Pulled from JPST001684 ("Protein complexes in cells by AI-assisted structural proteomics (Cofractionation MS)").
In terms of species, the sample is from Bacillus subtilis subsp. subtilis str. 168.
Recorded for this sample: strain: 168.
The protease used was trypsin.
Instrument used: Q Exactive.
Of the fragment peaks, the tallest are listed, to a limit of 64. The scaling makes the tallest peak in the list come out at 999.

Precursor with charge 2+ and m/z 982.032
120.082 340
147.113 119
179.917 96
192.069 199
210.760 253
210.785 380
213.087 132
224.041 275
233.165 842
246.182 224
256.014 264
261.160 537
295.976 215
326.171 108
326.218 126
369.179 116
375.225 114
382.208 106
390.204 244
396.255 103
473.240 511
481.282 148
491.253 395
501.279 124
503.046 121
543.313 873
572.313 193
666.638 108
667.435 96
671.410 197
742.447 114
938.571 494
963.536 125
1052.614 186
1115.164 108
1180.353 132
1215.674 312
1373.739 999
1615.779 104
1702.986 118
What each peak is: imm. F = 120.082, y1 = 147.113, a2 = 233.165, y2 = 246.182, b2 = 261.160, y3 = 375.225, internal NPVA = 382.208, b3 = 390.204, b4-H2O = 473.240, b4 = 491.253, y5 = 543.313, b5-H2O = 572.313, y6 = 671.410, y7 = 742.447, y9 = 938.571, y10 = 1052.614, y11 = 1215.674, y13 = 1373.739
Suggested sequence: FIETVGTYNPVAKPAEVK (0.99)
Molecular formula: C91H143N21O27 | Explained intensity: 66% | Cleavages seen: 13 of 17 | Protein's organism: Bacillus subtilis | Neutral mass: 1962.049 Da